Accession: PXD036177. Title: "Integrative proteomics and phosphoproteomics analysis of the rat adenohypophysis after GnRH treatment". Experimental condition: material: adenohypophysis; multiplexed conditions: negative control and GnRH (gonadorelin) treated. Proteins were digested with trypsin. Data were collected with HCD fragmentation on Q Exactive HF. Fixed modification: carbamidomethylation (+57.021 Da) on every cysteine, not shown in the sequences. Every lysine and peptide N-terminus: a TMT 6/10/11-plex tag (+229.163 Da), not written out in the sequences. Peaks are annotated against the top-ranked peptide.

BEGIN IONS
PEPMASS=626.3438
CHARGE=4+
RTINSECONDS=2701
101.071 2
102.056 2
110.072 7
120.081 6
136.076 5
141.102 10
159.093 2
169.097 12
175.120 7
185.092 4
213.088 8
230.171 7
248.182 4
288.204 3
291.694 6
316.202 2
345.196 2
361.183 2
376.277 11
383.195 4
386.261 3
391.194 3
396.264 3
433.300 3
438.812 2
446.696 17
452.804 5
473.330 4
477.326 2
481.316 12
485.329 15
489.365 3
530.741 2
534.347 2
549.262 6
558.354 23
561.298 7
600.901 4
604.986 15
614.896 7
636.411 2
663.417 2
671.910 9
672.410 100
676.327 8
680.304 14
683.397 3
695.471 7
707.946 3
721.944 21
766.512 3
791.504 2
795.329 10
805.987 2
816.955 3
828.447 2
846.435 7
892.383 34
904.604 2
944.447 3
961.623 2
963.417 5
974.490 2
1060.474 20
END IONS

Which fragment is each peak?
175.12 -> y1 +R, 361.18 -> y3 +GE, 549.26 -> y5 +ST, 680.30 -> y6 +M, 795.33 -> y7 +D, 892.38 -> y8 +P, 446.70 -> y8(2+), 963.42 -> y9 +A, 1060.47 -> y10 +P, 530.74 -> y10(2+), 396.26 -> b3(2+) +KGF, 904.60 -> b4 +I, 452.80 -> b4(2+), 961.62 -> b5 +G, 481.32 -> b5(2+), 558.35 -> b7(2+) +PG, 614.90 -> b8(2+) +I, 672.41 -> b9(2+) +D, 721.94 -> b10(2+) +V, 805.99 -> b12(2+) +PA, 141.10 -> internal-PA-CO, 169.10 -> internal-PA, 185.09 -> internal-PD-CO, 213.09 -> internal-PD, 383.20 -> internal-PGID, 102.06 -> imm E, 120.08 -> imm F, 230.17 -> cleaved tag

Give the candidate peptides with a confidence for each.
KGFIGPGIDVPAPDMSTGER
Estimated confidence: almost certain

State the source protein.
Glutamate dehydrogenase 1, mitochondrial (Glud1, P10860), residues 212 to 231.

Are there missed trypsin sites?
No cut occurred after K1, so the count is 1.